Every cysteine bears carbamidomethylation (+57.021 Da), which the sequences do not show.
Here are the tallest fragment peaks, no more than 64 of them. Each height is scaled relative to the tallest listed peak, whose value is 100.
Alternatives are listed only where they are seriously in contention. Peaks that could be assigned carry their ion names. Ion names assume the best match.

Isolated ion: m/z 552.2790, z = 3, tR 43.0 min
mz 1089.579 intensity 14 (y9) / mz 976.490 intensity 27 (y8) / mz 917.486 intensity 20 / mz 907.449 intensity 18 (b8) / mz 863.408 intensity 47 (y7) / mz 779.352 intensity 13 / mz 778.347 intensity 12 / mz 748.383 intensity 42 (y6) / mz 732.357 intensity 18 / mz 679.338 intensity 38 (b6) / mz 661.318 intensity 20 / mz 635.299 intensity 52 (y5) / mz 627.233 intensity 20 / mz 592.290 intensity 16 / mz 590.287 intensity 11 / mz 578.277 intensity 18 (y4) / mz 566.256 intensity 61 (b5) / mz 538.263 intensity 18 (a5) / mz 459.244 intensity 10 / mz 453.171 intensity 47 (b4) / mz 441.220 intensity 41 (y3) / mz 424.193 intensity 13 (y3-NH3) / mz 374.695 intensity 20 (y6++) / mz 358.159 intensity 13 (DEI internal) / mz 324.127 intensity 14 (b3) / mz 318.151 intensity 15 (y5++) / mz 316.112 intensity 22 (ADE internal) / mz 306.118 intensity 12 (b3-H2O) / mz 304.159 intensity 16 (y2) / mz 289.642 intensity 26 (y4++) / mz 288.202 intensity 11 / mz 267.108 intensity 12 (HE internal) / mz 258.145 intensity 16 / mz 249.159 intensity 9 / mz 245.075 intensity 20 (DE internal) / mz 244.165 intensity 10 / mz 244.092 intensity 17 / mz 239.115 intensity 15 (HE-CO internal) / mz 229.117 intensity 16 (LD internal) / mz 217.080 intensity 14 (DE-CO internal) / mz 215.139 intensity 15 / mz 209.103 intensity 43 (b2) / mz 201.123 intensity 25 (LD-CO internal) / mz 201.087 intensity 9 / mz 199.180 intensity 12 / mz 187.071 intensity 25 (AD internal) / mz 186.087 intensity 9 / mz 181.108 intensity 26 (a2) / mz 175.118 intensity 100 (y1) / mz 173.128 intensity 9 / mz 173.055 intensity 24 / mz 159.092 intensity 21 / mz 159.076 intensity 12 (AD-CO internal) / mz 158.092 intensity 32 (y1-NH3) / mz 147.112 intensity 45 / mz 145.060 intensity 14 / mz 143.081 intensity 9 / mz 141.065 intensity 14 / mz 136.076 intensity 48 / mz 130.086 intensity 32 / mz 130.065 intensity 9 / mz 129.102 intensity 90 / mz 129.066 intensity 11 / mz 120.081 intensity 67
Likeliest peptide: HADEILLDLGHHER (prob. 99%)
PTMs: none
Precursor error: -4.3 ppm
Share of listed intensity explained: 59%
Backbone bonds with an ion: 12 of 13
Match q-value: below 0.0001
Protein: Alpha-(1,6)-fucosyltransferase (Fut8, Q9WTS2)
Neutral mass: 1653.815 Da

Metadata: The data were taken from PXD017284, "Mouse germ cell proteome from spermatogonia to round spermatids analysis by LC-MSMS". Sample organism: Mus musculus. Sample conditions: material: male germ cells; fraction: fraction 1. The digesting enzyme was trypsin. Fragment spectra were generated by HCD and measured on Q Exactive HF.